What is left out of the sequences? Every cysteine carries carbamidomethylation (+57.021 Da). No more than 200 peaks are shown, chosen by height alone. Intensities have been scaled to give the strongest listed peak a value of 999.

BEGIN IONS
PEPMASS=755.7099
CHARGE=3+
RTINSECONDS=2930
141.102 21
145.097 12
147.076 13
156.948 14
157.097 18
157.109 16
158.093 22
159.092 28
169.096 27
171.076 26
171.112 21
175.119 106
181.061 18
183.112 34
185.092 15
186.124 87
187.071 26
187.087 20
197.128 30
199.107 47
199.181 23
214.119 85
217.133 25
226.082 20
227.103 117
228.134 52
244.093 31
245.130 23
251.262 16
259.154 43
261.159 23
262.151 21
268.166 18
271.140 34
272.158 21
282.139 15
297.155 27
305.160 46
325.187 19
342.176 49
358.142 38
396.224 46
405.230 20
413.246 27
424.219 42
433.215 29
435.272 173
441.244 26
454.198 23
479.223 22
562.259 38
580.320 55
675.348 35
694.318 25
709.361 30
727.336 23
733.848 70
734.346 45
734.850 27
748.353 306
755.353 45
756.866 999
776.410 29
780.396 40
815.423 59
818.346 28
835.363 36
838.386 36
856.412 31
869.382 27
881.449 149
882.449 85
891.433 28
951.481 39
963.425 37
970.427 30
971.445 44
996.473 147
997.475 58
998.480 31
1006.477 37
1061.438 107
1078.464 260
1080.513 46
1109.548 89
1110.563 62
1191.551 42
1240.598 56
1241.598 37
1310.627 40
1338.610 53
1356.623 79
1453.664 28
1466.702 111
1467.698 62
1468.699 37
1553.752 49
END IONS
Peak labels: 580.320 y4; 709.361 y5; 780.396 y6; 881.449 y7; 996.473 y8; 1109.548 y9; 1240.598 y10; 1466.702 y12; 733.848 y12++; 856.412 y15++; 228.134 b3; 342.176 b4; 441.244 b5; 147.076 y2-NH3++; 424.219 b5-NH3; 271.140 internal GVN; 272.158 internal LGT; 358.142 internal PEM; 734.346 y12++ iso1; 734.850 y12++ iso2; 882.449 y7 iso1; 997.475 y8 iso1; 998.480 y8 iso2; 1241.598 y10 iso1; 1467.698 y12 iso1; 1468.699 y12 iso2
Leading candidate: AGVNVLGTSPEMIDTAENRYK, near certain, 99%
PTMs: none | Formula: C96H157N27O34S | Mass error: -1.2 ppm | Intensity explained: 26% | Cleavages seen: 12 of 20

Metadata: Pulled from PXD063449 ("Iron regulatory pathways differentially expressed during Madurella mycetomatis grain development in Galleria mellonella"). Sample origin: Madurella mycetomatis. Sample details: strain: MM55; material: mycelia; treatment: iron limitation; time: 7 days; medium: iron-deplete yeast nitrogen base with glucose and glutamine, pH 6.5; extract: SDS lysate, FASP tryptic digest. The enzyme used for digestion was trypsin. Mass spectrometer Q Exactive, fragmentation HCD.